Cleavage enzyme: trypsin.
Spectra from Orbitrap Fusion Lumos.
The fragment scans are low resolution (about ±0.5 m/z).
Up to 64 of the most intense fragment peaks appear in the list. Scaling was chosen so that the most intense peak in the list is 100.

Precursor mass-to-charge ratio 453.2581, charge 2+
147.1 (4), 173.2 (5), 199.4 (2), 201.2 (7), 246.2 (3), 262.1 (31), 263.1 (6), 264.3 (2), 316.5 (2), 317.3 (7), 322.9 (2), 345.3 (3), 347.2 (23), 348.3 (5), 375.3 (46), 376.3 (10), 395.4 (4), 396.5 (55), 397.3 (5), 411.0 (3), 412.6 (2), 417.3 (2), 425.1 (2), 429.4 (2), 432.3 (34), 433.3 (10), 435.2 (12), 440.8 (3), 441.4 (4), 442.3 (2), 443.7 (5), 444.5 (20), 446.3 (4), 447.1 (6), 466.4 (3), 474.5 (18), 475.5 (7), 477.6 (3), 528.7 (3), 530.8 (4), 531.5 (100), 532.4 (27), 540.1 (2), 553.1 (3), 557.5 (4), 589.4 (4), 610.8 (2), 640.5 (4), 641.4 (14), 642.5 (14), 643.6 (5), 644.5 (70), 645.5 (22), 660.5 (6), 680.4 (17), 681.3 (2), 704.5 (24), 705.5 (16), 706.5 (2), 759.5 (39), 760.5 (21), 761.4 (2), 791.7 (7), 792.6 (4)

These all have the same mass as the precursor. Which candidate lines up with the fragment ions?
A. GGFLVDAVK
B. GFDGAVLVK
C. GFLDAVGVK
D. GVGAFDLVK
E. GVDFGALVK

Answer: A
Matching b and y ions: 16 for A, 5 for B, 7 for C, 8 for D and 7 for E.

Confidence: firm
Fragment matches:
mz,ion
531.5,y5
644.5,y6
396.5,y7++
375.3,b4
759.5,b8
432.3,y4
262.1,b3
532.4,y5 iso1
645.5,y6 iso1
760.5,b8 iso1
444.5,prec-H2O++
474.5,b5
642.5,b7-H2O
433.3,y4 iso1
376.3,b4 iso1
475.5,b5 iso1
317.3,y3
660.5,b7
643.6,b7-H2O iso1
589.4,b6